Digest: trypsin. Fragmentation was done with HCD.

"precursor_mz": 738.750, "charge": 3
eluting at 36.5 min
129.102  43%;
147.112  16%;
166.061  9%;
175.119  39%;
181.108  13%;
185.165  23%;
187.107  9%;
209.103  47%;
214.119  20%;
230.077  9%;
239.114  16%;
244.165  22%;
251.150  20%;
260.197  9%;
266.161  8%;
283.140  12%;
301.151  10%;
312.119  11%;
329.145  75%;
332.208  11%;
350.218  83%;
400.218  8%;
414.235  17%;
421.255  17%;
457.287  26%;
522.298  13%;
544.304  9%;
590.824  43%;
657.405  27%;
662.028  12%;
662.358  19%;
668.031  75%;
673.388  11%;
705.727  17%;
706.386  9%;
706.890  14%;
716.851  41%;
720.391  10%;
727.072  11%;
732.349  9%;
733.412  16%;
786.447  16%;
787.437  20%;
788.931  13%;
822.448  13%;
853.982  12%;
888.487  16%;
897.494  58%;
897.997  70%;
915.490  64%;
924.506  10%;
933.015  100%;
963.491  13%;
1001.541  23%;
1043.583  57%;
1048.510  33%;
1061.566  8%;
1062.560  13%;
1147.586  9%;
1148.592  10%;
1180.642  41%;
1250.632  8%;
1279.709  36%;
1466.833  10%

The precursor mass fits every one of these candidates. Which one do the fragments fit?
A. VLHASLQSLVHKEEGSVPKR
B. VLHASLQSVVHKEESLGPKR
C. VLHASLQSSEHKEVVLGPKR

Answer: B
Compare the matched b and y ions: 8 for A, 17 for B and 9 for C.

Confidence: 0.99
Fragment ions: 175.119 y1, 457.287 y4, 657.405 y6, 786.447 y7, 915.490 y8, 1043.583 y9, 522.298 y9²⁺, 1180.642 y10, 590.824 y10²⁺, 1279.709 y11, 733.412 y13²⁺, 853.982 y15²⁺, 897.494 y16²⁺, 933.015 y17²⁺, 1001.541 y18²⁺, 668.031 y18³⁺, 705.727 y19³⁺, 350.218 b3, 421.255 b4, 788.931 y14-NH3²⁺, 888.487 y16-H2O²⁺, 924.506 y17-NH3²⁺, 332.208 b3-H2O, 706.386 b13-NH3²⁺, 185.165 a2, 181.108 internal-HA-CO, 187.107 internal-SV, 209.103 internal-HA, 251.150 internal-LH, 266.161 internal-HK, 400.218 internal-ASLQ, 414.235 internal-QSVV, 706.890 b13-NH3²⁺ M+1, 897.997 y16²⁺ M+1